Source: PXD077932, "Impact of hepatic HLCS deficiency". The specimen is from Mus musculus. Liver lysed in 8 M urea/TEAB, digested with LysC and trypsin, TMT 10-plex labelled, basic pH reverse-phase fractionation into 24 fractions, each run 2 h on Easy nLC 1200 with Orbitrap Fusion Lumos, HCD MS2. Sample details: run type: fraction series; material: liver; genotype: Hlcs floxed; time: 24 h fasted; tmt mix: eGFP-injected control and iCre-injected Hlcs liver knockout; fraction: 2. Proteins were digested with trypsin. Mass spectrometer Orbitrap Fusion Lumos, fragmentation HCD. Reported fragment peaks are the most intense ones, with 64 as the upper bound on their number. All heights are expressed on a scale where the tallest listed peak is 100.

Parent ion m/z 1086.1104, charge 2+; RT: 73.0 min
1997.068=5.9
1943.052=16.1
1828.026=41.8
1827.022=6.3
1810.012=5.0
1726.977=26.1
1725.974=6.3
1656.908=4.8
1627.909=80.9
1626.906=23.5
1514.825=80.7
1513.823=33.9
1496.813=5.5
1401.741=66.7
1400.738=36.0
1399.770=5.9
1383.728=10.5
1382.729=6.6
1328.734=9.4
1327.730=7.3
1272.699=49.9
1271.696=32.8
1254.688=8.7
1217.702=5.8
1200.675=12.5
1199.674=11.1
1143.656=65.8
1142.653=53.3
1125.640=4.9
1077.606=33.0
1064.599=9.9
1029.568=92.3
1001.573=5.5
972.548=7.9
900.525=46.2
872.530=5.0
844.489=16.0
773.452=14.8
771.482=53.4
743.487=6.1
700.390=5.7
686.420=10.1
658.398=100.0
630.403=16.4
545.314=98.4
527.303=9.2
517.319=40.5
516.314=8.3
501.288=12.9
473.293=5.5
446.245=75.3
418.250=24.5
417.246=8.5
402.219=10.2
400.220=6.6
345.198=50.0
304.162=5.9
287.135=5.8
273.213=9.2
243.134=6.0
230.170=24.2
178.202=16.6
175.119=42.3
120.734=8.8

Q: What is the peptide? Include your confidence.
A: [+229.1629]-DTVLLEELGQASGLVLER (very strong, 99%)

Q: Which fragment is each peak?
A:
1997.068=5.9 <unknown>
1943.052=16.1 <unknown>
1828.026=41.8 <unknown>
1827.022=6.3 <y_17>
1810.012=5.0 <y_17-NH3>
1726.977=26.1 <unknown>
1725.974=6.3 <y_16>
1656.908=4.8 <unknown>
1627.909=80.9 <unknown>
1626.906=23.5 <y_15>
1514.825=80.7 <unknown>
1513.823=33.9 <y_14>
1496.813=5.5 <unknown>
1401.741=66.7 <unknown>
1400.738=36.0 <y_13>
1399.770=5.9 <unknown>
1383.728=10.5 <y_13-H2O+i>
1382.729=6.6 <y_13-H2O>
1328.734=9.4 <b_10+i>
1327.730=7.3 <b_10>
1272.699=49.9 <y_12+i>
1271.696=32.8 <y_12>
1254.688=8.7 <unknown>
1217.702=5.8 <unknown>
1200.675=12.5 <b_9+i>
1199.674=11.1 <b_9>
1143.656=65.8 <b_8+i>
1142.653=53.3 <b_8>
1125.640=4.9 <unknown>
1077.606=33.0 <precursor-NH3²⁺>
1064.599=9.9 <unknown>
1029.568=92.3 <b_7>
1001.573=5.5 <a_7>
972.548=7.9 <y_9>
900.525=46.2 <b_6>
872.530=5.0 <a_6>
844.489=16.0 <y_8>
773.452=14.8 <y_7>
771.482=53.4 <b_5>
743.487=6.1 <a_5>
700.390=5.7 <unknown>
686.420=10.1 <y_6>
658.398=100.0 <b_4>
630.403=16.4 <a_4>
545.314=98.4 <b_3>
527.303=9.2 <b_3-H2O>
517.319=40.5 <a_3>
516.314=8.3 <y_4>
501.288=12.9 <unknown>
473.293=5.5 <unknown>
446.245=75.3 <b_2>
418.250=24.5 <a_2>
417.246=8.5 <y_3>
402.219=10.2 <unknown>
400.220=6.6 <y_3-NH3>
345.198=50.0 <b_1>
304.162=5.9 <y_2>
287.135=5.8 <y_2-NH3>
273.213=9.2 <unknown>
243.134=6.0 <int. LE>
230.170=24.2 <cleaved tag>
178.202=16.6 <unknown>
175.119=42.3 <y_1>
120.734=8.8 <unknown>

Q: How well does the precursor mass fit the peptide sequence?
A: Referenced to the computed m/z of 1086.1097, the error is +0.7 ppm.

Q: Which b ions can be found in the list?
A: b1, b2, b3, b4, b5, b6, b7, b8, b9 and b10.

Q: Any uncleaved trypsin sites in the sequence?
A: Missed sites: 0.